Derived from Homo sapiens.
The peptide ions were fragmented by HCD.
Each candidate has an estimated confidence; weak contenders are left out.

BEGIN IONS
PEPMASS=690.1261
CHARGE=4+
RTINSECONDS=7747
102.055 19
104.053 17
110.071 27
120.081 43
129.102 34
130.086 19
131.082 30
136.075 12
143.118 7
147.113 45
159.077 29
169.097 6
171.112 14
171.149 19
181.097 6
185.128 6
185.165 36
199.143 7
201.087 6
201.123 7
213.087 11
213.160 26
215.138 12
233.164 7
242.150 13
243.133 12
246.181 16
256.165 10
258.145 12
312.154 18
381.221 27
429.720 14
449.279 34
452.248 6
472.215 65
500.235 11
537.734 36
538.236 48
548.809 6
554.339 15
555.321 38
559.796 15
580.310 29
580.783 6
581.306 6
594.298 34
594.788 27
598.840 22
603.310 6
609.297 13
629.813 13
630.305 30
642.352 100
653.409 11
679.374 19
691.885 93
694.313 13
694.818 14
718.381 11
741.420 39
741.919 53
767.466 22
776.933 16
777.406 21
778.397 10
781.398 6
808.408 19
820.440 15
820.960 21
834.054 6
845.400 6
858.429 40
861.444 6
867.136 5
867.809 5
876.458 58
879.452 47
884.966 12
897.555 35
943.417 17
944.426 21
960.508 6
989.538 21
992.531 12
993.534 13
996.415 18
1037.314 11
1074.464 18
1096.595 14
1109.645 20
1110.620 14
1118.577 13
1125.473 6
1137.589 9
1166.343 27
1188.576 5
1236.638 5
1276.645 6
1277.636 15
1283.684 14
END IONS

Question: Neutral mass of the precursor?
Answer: With 1.00728 as the proton mass, (m/z − 1.00728) × 4 = 2756.475 Da.

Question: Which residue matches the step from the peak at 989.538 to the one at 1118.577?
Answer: Measured gap 129.039 versus residue mass 129.043: a match to glutamate (E).

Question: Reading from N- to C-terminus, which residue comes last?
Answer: Lysine, symbol K.

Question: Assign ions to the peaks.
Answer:
- 102.06: imm. E
- 110.07: imm. H
- 129.10: y1-H2O
- 130.09: y1-NH3
- 131.08: a2
- 147.11: y1
- 159.08: b2
- 246.18: y2
- 256.17: int. ALA
- 258.15: int. SAV
- 429.72: b9-H2O++
- 449.28: y8++
- 555.32: y10++
- 559.80: b11++
- 581.31: a6
- 594.30: b12-H2O++
- 598.84: y11++
- 603.31: b12++
- 609.30: b6
- 629.81: b13-H2O++
- 642.35: y12++
- 691.89: y13++
- 741.42: y14++
- 741.92: y14++ isotope
- 776.93: y15++
- 820.44: y16++
- 867.14: y25+++
- 876.46: b9
- 884.97: y17++
- 897.56: y8
- 989.54: b10
- 1109.65: y10
- 1118.58: b11
- 1276.65: b13
- 1283.68: y12

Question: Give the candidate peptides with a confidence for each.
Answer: SALAEHPAVLESAVVSSPDPIRGEVVK
Confidence: very high
Alternatives: n/a
Probable second peptide in the scan: HGRSTTTSDMIAEVGAAFSK, charge 3, m/z 689.34; its peaks: y4 452.25, y6 580.31, y7 679.37, y9 879.45, b9 943.42, b10 1074.46